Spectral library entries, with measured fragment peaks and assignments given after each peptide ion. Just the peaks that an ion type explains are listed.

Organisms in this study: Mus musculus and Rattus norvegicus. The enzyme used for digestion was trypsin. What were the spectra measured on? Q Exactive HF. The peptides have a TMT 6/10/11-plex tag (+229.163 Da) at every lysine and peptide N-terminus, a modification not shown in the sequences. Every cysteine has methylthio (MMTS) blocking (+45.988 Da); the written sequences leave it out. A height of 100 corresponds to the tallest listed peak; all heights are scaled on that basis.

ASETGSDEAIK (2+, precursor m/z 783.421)
230.169 100 whole tag
245.075 6 internal-DE
273.211 12 a1
301.205 27 b1
360.243 11 a2
376.273 36 y1
388.236 11 b2
489.284 8 a3
517.281 26 b3
689.436 9 y4
774.415 20 prec-H2O(2+)
774.917 22 prec-H2O(2+) 13C
877.407 24 b7
1006.446 10 b8
Confidence: near certain, 99%

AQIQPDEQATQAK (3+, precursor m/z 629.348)
155.081 7 internal-AT-H2O
173.091 2 internal-AT
185.091 9 internal-PD-CO
212.102 5 internal-TQ-H2O
213.086 29 internal-PD
230.112 6 internal-TQ
230.169 48 whole tag
245.075 6 internal-DE
273.211 16 a1
283.138 2 internal-QAT-H2O
301.148 2 internal-QAT
301.206 39 b1
338.711 3 y4(2+)
341.144 6 internal-QPD
342.128 19 internal-PDE
376.273 48 y1
401.268 17 a2
429.263 95 b2
447.310 66 y2
470.186 21 internal-QPDE
514.352 13 a3
541.222 3 internal-PDEQA
542.347 39 b3
558.343 10 y3-NH3
575.367 27 y3
642.411 12 a4
670.405 100 b4
676.415 35 y4
729.443 7 y5-H2O
747.452 18 y5
882.480 17 b6
983.532 5 a7
1011.524 13 b7
1139.584 6 b8
1210.619 5 b9
1216.625 2 y9
Confidence: near certain, 99%